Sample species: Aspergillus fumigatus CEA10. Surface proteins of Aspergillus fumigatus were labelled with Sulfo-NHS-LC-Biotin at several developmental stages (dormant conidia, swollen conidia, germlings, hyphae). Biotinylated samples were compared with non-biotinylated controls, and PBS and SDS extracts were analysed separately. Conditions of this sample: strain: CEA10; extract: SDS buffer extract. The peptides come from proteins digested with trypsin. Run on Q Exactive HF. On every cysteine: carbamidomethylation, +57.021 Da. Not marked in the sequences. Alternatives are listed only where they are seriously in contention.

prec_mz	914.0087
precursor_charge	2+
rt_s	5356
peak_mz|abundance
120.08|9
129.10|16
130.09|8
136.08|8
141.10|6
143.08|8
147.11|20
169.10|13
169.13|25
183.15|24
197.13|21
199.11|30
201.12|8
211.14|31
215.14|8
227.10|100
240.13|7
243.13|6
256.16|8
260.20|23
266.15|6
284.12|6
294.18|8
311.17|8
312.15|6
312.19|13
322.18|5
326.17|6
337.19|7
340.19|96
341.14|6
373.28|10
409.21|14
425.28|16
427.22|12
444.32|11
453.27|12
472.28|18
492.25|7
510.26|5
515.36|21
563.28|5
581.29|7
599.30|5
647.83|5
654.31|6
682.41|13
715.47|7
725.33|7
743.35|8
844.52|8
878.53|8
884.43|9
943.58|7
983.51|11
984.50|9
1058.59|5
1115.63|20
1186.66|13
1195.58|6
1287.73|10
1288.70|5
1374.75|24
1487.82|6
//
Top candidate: IPEISTAGDVETVAAILK (prob. 0.99)
Modifications: none | Formula: C81H139N19O28 | Bonds covered: 15 of 17 | Order taken from the database: I1-P2, T12-V13
Fragment annotation:
m/z 227.10: int. PE
m/z 340.19: b3+
m/z 211.14: b2+
m/z 199.11: int. PE-CO
m/z 1374.75: y14+
m/z 183.15: a2+
m/z 260.20: y2+
m/z 515.36: y5+
m/z 1115.63: y11+
m/z 147.11: y1+
m/z 129.10: y1-H2O+
m/z 425.28: a4+
m/z 1186.66: y12+
m/z 312.19: a3+
m/z 453.27: b4+
m/z 427.22: int. PEIS
m/z 444.32: y4+
m/z 983.51: b10+
m/z 1287.73: y13+
m/z 373.28: y3+
m/z 884.43: b9+
m/z 130.09: y1-NH3+
m/z 201.12: int. IS
m/z 143.08: int. AA
m/z 256.16: int. AAI
m/z 215.14: int. EI-CO
m/z 844.52: y8+
m/z 943.58: y9+
m/z 715.47: y7+
m/z 1195.58: b12-H2O+
m/z 1487.82: y15+
m/z 243.13: int. EI
m/z 1058.59: y10+
m/z 599.30: int. PEISTA
m/z 322.18: b3-H2O+